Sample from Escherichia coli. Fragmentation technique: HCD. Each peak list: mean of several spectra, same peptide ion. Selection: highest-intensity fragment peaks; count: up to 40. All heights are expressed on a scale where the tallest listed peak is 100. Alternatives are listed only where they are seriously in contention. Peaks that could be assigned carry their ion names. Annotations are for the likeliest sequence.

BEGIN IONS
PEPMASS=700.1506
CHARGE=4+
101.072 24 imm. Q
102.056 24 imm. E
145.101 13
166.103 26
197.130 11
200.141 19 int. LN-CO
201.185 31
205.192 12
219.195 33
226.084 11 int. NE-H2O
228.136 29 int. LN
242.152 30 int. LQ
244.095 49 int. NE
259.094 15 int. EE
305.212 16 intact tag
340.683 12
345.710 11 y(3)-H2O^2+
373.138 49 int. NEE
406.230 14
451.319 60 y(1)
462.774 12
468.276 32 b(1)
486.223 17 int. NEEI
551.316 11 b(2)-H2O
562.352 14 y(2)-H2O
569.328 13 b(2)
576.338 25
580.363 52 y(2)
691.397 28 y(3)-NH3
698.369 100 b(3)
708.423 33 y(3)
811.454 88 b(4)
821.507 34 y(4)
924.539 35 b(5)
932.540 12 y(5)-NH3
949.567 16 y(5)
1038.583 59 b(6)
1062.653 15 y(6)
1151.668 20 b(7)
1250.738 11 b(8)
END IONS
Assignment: [iTRAQ8plex]-YTELLNLVNEEILQLQEK[iTRAQ8plex] (almost certain, 99%)
Modified residues: an iTRAQ 8-plex tag on the N-terminus and an iTRAQ 8-plex tag on K18
Calculated mass: 2796.5734 Da
Share of listed intensity explained: 83%
Species: Escherichia coli